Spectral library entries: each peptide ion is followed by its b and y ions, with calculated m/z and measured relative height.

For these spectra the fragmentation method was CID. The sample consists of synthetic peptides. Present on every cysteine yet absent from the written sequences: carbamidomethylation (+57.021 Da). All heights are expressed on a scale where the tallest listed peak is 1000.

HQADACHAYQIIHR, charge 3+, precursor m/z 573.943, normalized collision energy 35
{"mz": 175.12, "int": 40} y1
{"mz": 266.12, "int": 120} b2
{"mz": 312.18, "int": 70} y2
{"mz": 333.71, "int": 20} y5²⁺
{"mz": 410.66, "int": 370} b7²⁺
{"mz": 415.24, "int": 20} y6²⁺
{"mz": 425.26, "int": 150} y3
{"mz": 446.18, "int": 400} b8²⁺
{"mz": 450.76, "int": 70} y7²⁺
{"mz": 452.19, "int": 130} b4
{"mz": 519.29, "int": 110} y8²⁺
{"mz": 523.23, "int": 70} b5
{"mz": 527.71, "int": 120} b9²⁺
{"mz": 538.35, "int": 190} y4
{"mz": 591.74, "int": 120} b10²⁺
{"mz": 599.30, "int": 40} y9²⁺
{"mz": 634.82, "int": 250} y10²⁺
{"mz": 648.28, "int": 170} b11²⁺
{"mz": 666.40, "int": 230} y5
{"mz": 683.26, "int": 170} b6
{"mz": 692.33, "int": 110} y11²⁺
{"mz": 704.82, "int": 100} b12²⁺
{"mz": 727.85, "int": 1000} y12²⁺
{"mz": 773.35, "int": 130} b13²⁺
{"mz": 791.88, "int": 590} y13²⁺
{"mz": 820.32, "int": 40} b7
{"mz": 829.47, "int": 390} y6
{"mz": 891.35, "int": 20} b8
{"mz": 900.51, "int": 200} y7
{"mz": 1037.56, "int": 10} y8
{"mz": 1408.64, "int": 20} b12

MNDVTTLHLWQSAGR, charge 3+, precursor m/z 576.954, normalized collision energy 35
{"mz": 232.14, "int": 40} y2
{"mz": 246.09, "int": 70} b2
{"mz": 303.18, "int": 10} y3
{"mz": 361.12, "int": 90} b3
{"mz": 390.21, "int": 50} y4
{"mz": 456.72, "int": 20} b8²⁺
{"mz": 460.19, "int": 60} b4
{"mz": 477.75, "int": 60} y8²⁺
{"mz": 513.26, "int": 20} b9²⁺
{"mz": 518.27, "int": 50} y5
{"mz": 534.29, "int": 50} y9²⁺
{"mz": 561.23, "int": 50} b5
{"mz": 584.81, "int": 70} y10²⁺
{"mz": 606.30, "int": 20} b10²⁺
{"mz": 635.34, "int": 890} y11²⁺
{"mz": 670.33, "int": 20} b11²⁺
{"mz": 684.87, "int": 210} y12²⁺
{"mz": 704.35, "int": 70} y6
{"mz": 742.39, "int": 1000} y13²⁺
{"mz": 749.36, "int": 20} b13²⁺
{"mz": 799.41, "int": 750} y14²⁺
{"mz": 817.43, "int": 40} y7
{"mz": 954.49, "int": 20} y8

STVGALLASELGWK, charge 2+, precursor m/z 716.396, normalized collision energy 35
{"mz": 288.16, "int": 60} b3
{"mz": 333.19, "int": 260} y2
{"mz": 345.18, "int": 30} b4
{"mz": 390.21, "int": 450} y3
{"mz": 395.71, "int": 10} y7²⁺
{"mz": 416.21, "int": 120} b5
{"mz": 452.25, "int": 10} y8²⁺
{"mz": 503.30, "int": 390} y4
{"mz": 529.30, "int": 390} b6
{"mz": 544.31, "int": 40} y10²⁺
{"mz": 572.82, "int": 70} y11²⁺
{"mz": 622.36, "int": 290} y12²⁺
{"mz": 632.34, "int": 550} y5
{"mz": 642.38, "int": 400} b7
{"mz": 672.88, "int": 140} y13²⁺
{"mz": 790.41, "int": 1000} y7
{"mz": 800.45, "int": 250} b9
{"mz": 903.49, "int": 650} y8
{"mz": 929.49, "int": 160} b10
{"mz": 1016.58, "int": 310} y9
{"mz": 1042.58, "int": 310} b11
{"mz": 1087.61, "int": 80} y10
{"mz": 1099.60, "int": 280} b12
{"mz": 1144.64, "int": 220} y11
{"mz": 1243.70, "int": 20} y12
{"mz": 1285.68, "int": 270} b13

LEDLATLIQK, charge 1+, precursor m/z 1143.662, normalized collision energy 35
{"mz": 358.16, "int": 193} b3
{"mz": 388.26, "int": 281} y3
{"mz": 471.24, "int": 175} b4
{"mz": 501.34, "int": 316} y4
{"mz": 542.28, "int": 123} b5
{"mz": 602.39, "int": 579} y5
{"mz": 643.33, "int": 544} b6
{"mz": 673.42, "int": 246} y6
{"mz": 756.41, "int": 1000} b7
{"mz": 786.51, "int": 825} y7
{"mz": 869.50, "int": 562} b8
{"mz": 901.54, "int": 544} y8
{"mz": 997.56, "int": 123} b9
{"mz": 1030.58, "int": 35} y9

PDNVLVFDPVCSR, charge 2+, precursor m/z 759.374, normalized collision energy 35
{"mz": 327.13, "int": 130} b3
{"mz": 422.18, "int": 40} y3
{"mz": 426.20, "int": 200} b4
{"mz": 521.25, "int": 30} y4
{"mz": 539.28, "int": 240} b5
{"mz": 618.30, "int": 600} y5
{"mz": 638.35, "int": 400} b6
{"mz": 733.33, "int": 350} y6
{"mz": 785.42, "int": 120} b7
{"mz": 880.40, "int": 1000} y7
{"mz": 900.45, "int": 310} b8
{"mz": 979.47, "int": 620} y8
{"mz": 1092.55, "int": 490} y9
{"mz": 1096.57, "int": 30} b10
{"mz": 1191.62, "int": 40} y10
{"mz": 1305.66, "int": 20} y11
{"mz": 1343.63, "int": 10} b12

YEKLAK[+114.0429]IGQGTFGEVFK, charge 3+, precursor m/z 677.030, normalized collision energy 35
{"mz": 293.11, "int": 220} b2
{"mz": 294.18, "int": 120} y2
{"mz": 393.25, "int": 100} y3
{"mz": 414.22, "int": 30} y7²⁺
{"mz": 421.21, "int": 90} b3
{"mz": 424.24, "int": 190} b6²⁺
{"mz": 442.73, "int": 20} y8²⁺
{"mz": 480.78, "int": 370} b7²⁺
{"mz": 506.76, "int": 90} y9²⁺
{"mz": 509.29, "int": 250} b8²⁺
{"mz": 522.29, "int": 60} y4
{"mz": 534.29, "int": 220} b4
{"mz": 535.27, "int": 140} y10²⁺
{"mz": 573.32, "int": 410} b9²⁺
{"mz": 579.31, "int": 480} y5
{"mz": 591.81, "int": 290} y11²⁺
{"mz": 601.83, "int": 210} b10²⁺
{"mz": 605.33, "int": 420} b5
{"mz": 652.35, "int": 340} b11²⁺
{"mz": 712.88, "int": 230} y12²⁺
{"mz": 725.89, "int": 150} b12²⁺
{"mz": 726.38, "int": 570} y6
{"mz": 748.40, "int": 200} y13²⁺
{"mz": 754.40, "int": 60} b13²⁺
{"mz": 804.94, "int": 160} y14²⁺
{"mz": 818.92, "int": 130} b14²⁺
{"mz": 827.43, "int": 310} y7
{"mz": 847.47, "int": 340} b6
{"mz": 868.45, "int": 480} b15²⁺
{"mz": 884.45, "int": 1000} y8
{"mz": 933.51, "int": 150} y16²⁺
{"mz": 941.99, "int": 90} b16²⁺
{"mz": 960.55, "int": 310} b7
{"mz": 1012.51, "int": 200} y9
{"mz": 1017.57, "int": 120} b8
{"mz": 1069.53, "int": 450} y10
{"mz": 1145.63, "int": 20} b9
{"mz": 1182.62, "int": 80} y11

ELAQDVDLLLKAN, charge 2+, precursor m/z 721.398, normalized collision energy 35
{"mz": 204.10, "int": 20} y2
{"mz": 243.13, "int": 60} b2
{"mz": 314.17, "int": 90} b3
{"mz": 332.19, "int": 760} y3
{"mz": 442.23, "int": 60} b4
{"mz": 443.27, "int": 110} y8²⁺
{"mz": 445.28, "int": 570} y4
{"mz": 500.79, "int": 20} y9²⁺
{"mz": 557.26, "int": 130} b5
{"mz": 558.36, "int": 520} y5
{"mz": 564.82, "int": 70} y10²⁺
{"mz": 600.34, "int": 290} y11²⁺
{"mz": 619.85, "int": 140} b11²⁺
{"mz": 655.37, "int": 770} b12²⁺
{"mz": 656.33, "int": 420} b6
{"mz": 671.45, "int": 340} y6
{"mz": 771.35, "int": 120} b7
{"mz": 786.47, "int": 640} y7
{"mz": 884.44, "int": 230} b8
{"mz": 885.54, "int": 360} y8
{"mz": 997.52, "int": 440} b9
{"mz": 1000.57, "int": 340} y9
{"mz": 1110.60, "int": 1000} b10
{"mz": 1128.63, "int": 140} y10
{"mz": 1199.66, "int": 150} y11
{"mz": 1238.70, "int": 240} b11
{"mz": 1309.74, "int": 160} b12
{"mz": 1312.75, "int": 10} y12

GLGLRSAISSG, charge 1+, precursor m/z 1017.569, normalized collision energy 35
{"mz": 341.22, "int": 150} b4
{"mz": 363.19, "int": 20} y4
{"mz": 434.22, "int": 30} y5
{"mz": 497.32, "int": 1000} b5
{"mz": 521.26, "int": 50} y6
{"mz": 584.35, "int": 520} b6
{"mz": 655.39, "int": 330} b7
{"mz": 677.36, "int": 270} y7
{"mz": 768.47, "int": 490} b8
{"mz": 790.44, "int": 240} y8
{"mz": 847.46, "int": 470} y9
{"mz": 855.50, "int": 310} b9
{"mz": 942.54, "int": 710} b10
{"mz": 960.55, "int": 890} y10

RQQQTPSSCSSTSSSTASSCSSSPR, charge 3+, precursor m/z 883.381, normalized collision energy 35
{"mz": 272.17, "int": 125} y2
{"mz": 359.20, "int": 181} y3
{"mz": 370.20, "int": 14} b6²⁺
{"mz": 413.23, "int": 56} b3
{"mz": 434.18, "int": 14} y8²⁺
{"mz": 446.24, "int": 83} y4
{"mz": 469.70, "int": 28} y9²⁺
{"mz": 533.27, "int": 181} y5
{"mz": 541.28, "int": 83} b4
{"mz": 563.74, "int": 28} y11²⁺
{"mz": 580.76, "int": 139} b10²⁺
{"mz": 607.26, "int": 28} y12²⁺
{"mz": 624.28, "int": 42} b11²⁺
{"mz": 642.33, "int": 319} b5
{"mz": 674.80, "int": 111} b12²⁺
{"mz": 693.30, "int": 569} y6
{"mz": 718.32, "int": 83} b13²⁺
{"mz": 744.82, "int": 139} y15²⁺
{"mz": 761.83, "int": 250} b14²⁺
{"mz": 780.33, "int": 556} y7
{"mz": 788.33, "int": 167} y16²⁺
{"mz": 805.35, "int": 167} b15²⁺
{"mz": 826.42, "int": 292} b7
{"mz": 855.87, "int": 597} b16²⁺
{"mz": 867.36, "int": 1000} y8
{"mz": 868.35, "int": 347} y17²⁺
{"mz": 891.39, "int": 28} b17²⁺
{"mz": 911.86, "int": 56} y18²⁺
{"mz": 934.91, "int": 639} b18²⁺
{"mz": 938.40, "int": 569} y9
{"mz": 978.42, "int": 611} b19²⁺
{"mz": 1003.90, "int": 361} y20²⁺
{"mz": 1039.45, "int": 389} y10
{"mz": 1058.44, "int": 250} b20²⁺
{"mz": 1073.48, "int": 28} b9
{"mz": 1101.95, "int": 153} b21²⁺
{"mz": 1118.46, "int": 42} y22²⁺
{"mz": 1126.48, "int": 458} y11
{"mz": 1145.47, "int": 611} b22²⁺
{"mz": 1160.51, "int": 97} b10
{"mz": 1182.49, "int": 83} y23²⁺
{"mz": 1188.98, "int": 792} b23²⁺
{"mz": 1213.51, "int": 56} y12
{"mz": 1237.51, "int": 14} b24²⁺
{"mz": 1246.52, "int": 42} y24²⁺
{"mz": 1247.54, "int": 56} b11
{"mz": 1300.54, "int": 111} y13
{"mz": 1348.59, "int": 56} b12
{"mz": 1401.59, "int": 28} y14
{"mz": 1435.62, "int": 28} b13
{"mz": 1522.66, "int": 28} b14
{"mz": 1575.66, "int": 69} y16

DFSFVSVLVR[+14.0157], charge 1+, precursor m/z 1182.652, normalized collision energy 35
{"mz": 350.13, "int": 10} b3
{"mz": 401.29, "int": 10} y3
{"mz": 497.20, "int": 10} b4
{"mz": 500.36, "int": 100} y4
{"mz": 587.39, "int": 10} y5
{"mz": 596.27, "int": 20} b5
{"mz": 683.30, "int": 10} b6
{"mz": 686.46, "int": 10} y6
{"mz": 782.37, "int": 20} b7
{"mz": 833.52, "int": 20} y7
{"mz": 895.46, "int": 60} b8
{"mz": 920.56, "int": 40} y8
{"mz": 994.52, "int": 30} b9
{"mz": 1067.62, "int": 1000} y9

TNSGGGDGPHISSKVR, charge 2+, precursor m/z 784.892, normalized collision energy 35
{"mz": 274.19, "int": 20} y2
{"mz": 402.28, "int": 20} y3
{"mz": 489.31, "int": 70} y4
{"mz": 490.79, "int": 110} y9²⁺
{"mz": 497.22, "int": 10} b11²⁺
{"mz": 548.30, "int": 20} y10²⁺
{"mz": 576.35, "int": 440} y5
{"mz": 589.22, "int": 170} b7
{"mz": 605.32, "int": 40} y12²⁺
{"mz": 633.83, "int": 120} y13²⁺
{"mz": 677.35, "int": 300} y14²⁺
{"mz": 689.43, "int": 130} y6
{"mz": 697.84, "int": 20} b15²⁺
{"mz": 734.37, "int": 50} y15²⁺
{"mz": 743.30, "int": 20} b9
{"mz": 826.49, "int": 30} y7
{"mz": 880.35, "int": 90} b10
{"mz": 923.54, "int": 120} y8
{"mz": 980.56, "int": 1000} y9
{"mz": 993.44, "int": 230} b11
{"mz": 1080.47, "int": 50} b12
{"mz": 1095.59, "int": 30} y10
{"mz": 1152.61, "int": 50} y11
{"mz": 1167.50, "int": 10} b13
{"mz": 1209.63, "int": 30} y12
{"mz": 1266.65, "int": 30} y13
{"mz": 1295.60, "int": 30} b14
{"mz": 1353.69, "int": 40} y14
{"mz": 1394.67, "int": 30} b15

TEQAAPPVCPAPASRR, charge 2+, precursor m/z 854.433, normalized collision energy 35
{"mz": 331.22, "int": 100} y2
{"mz": 359.16, "int": 100} b3
{"mz": 430.19, "int": 125} b4
{"mz": 457.73, "int": 225} y8²⁺
{"mz": 489.29, "int": 525} y4
{"mz": 501.23, "int": 225} b5
{"mz": 507.27, "int": 150} y9²⁺
{"mz": 586.34, "int": 450} y5
{"mz": 598.28, "int": 225} b6
{"mz": 604.32, "int": 650} y11²⁺
{"mz": 657.38, "int": 375} y6
{"mz": 675.36, "int": 575} y13²⁺
{"mz": 695.34, "int": 300} b7
{"mz": 739.39, "int": 675} y14²⁺
{"mz": 754.43, "int": 525} y7
{"mz": 767.38, "int": 500} b15²⁺
{"mz": 794.40, "int": 800} b8
{"mz": 803.91, "int": 625} y15²⁺
{"mz": 914.46, "int": 250} y8
{"mz": 954.43, "int": 100} b9
{"mz": 1013.53, "int": 1000} y9
{"mz": 1051.49, "int": 350} b10
{"mz": 1110.58, "int": 550} y10
{"mz": 1122.52, "int": 225} b11
{"mz": 1207.64, "int": 375} y11
{"mz": 1219.58, "int": 175} b12
{"mz": 1278.67, "int": 50} y12
{"mz": 1349.71, "int": 250} y13
{"mz": 1477.77, "int": 150} y14
{"mz": 1533.75, "int": 125} b15

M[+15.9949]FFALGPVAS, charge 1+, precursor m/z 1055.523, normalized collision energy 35
{"mz": 373.21, "int": 30} y4
{"mz": 430.23, "int": 60} y5
{"mz": 442.18, "int": 30} b3
{"mz": 513.22, "int": 40} b4
{"mz": 543.31, "int": 140} y6
{"mz": 614.35, "int": 60} y7
{"mz": 626.30, "int": 220} b5
{"mz": 683.32, "int": 210} b6
{"mz": 761.42, "int": 50} y8
{"mz": 780.37, "int": 10} b7
{"mz": 879.44, "int": 390} b8
{"mz": 950.48, "int": 1000} b9